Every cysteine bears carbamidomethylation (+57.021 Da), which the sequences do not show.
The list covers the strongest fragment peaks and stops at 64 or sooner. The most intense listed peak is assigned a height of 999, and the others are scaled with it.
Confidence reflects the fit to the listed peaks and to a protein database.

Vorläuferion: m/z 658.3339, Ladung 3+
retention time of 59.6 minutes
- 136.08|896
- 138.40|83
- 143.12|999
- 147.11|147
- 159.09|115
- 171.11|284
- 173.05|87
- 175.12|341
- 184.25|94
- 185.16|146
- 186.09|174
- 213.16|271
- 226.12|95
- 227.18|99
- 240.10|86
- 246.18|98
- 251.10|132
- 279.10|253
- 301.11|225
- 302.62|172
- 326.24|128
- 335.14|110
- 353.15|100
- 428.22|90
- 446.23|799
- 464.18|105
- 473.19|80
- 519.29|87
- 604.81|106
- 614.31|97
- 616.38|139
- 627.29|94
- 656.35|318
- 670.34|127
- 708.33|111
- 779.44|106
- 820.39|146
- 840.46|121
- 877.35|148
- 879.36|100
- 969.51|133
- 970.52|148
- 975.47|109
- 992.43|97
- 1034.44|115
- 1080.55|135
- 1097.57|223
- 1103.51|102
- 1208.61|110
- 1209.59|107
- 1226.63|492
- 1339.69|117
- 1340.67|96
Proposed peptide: AVYDGQIEQEAIHSWVK
ID confidence: 90%
Formula: C89H133N23O28
Theoretical neutral mass: 1971.9690 Da
Cleavages seen: 11 of 16
From protein: Protein disulfide-isomerase (ASPBRDRAFT_191653, A0A1L9UUR7)
Order not fixed by the main ion series: A1-V2, D4-Q6, A11-I12, S14-W15
Peaks accounted for:
  136.08 immonium Y
  143.12 a2
  147.11 y1
  159.09 immonium W
  171.11 b2
  173.05 int DG
  186.09 int GQ
  246.18 y2
  251.10 int YD-CO
  279.10 int YD
  301.11 int DGQ
  464.18 int YDGQ
  519.29 y4
  604.81 y10-H2O²⁺
  656.35 y5
  670.34 y11²⁺
  820.39 y14²⁺
  840.46 y7
  969.51 y8
  1080.55 y9-NH3
  1097.57 y9
  1208.61 y10-H2O
  1209.59 y10-NH3
  1226.63 y10
  1339.69 y11

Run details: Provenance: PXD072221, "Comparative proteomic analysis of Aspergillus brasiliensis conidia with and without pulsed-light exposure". The sample was obtained from Aspergillus brasiliensis CBS 101740. Recorded for this sample: strain: CBS 101740; material: conidia; treatment: untreated control; dose: 0 J/cm2. Digestion of the proteins employed trypsin. MS used: Q Exactive HF.